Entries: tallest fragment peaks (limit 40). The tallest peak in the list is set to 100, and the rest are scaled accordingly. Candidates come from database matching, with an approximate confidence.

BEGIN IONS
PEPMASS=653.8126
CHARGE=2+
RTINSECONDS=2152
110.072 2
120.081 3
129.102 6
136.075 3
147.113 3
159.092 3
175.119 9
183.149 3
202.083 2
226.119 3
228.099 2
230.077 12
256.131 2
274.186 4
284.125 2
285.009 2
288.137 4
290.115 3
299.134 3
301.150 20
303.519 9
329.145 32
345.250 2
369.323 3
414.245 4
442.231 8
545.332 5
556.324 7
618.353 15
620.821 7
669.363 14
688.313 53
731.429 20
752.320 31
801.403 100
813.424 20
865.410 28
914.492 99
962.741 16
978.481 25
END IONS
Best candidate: [Formyl]-SNVIINC[Carbamidomethyl]VGM[Oxidation]R
How sure: 90%
Modified residues: formylation on the N-terminus, carbamidomethylation on C7 and oxidation on M10
Elemental formula: C52H91N17O18S2
Precursor error: -4.8 ppm
Intensity explained: 65%
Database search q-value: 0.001
Protein match: Putative NADH:ubiquinone oxidoreductase 39 kDa subunit (CHLRE_10g434450v5, Q6V506)
Identified fragments: [(175.119, "y1"), (752.320, "y6"), (865.410, "y7"), (978.481, "y8"), (230.077, "b2"), (329.145, "b3"), (442.231, "b4"), (669.363, "b6"), (414.245, "y4-CH4SO"), (801.403, "y7-CH4SO"), (914.492, "y8-CH4SO"), (202.083, "a2"), (301.150, "a3")]

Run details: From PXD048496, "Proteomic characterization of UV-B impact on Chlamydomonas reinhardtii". The biological source of the sample is Chlamydomonas reinhardtii. Experimental condition: material: cells, membrane-enriched pellet; treatment: control (UV-B blocked); time: 16 h; medium: High Salt Medium. The proteins underwent trypsin digestion. Measurements were performed with Q Exactive HF as the instrument.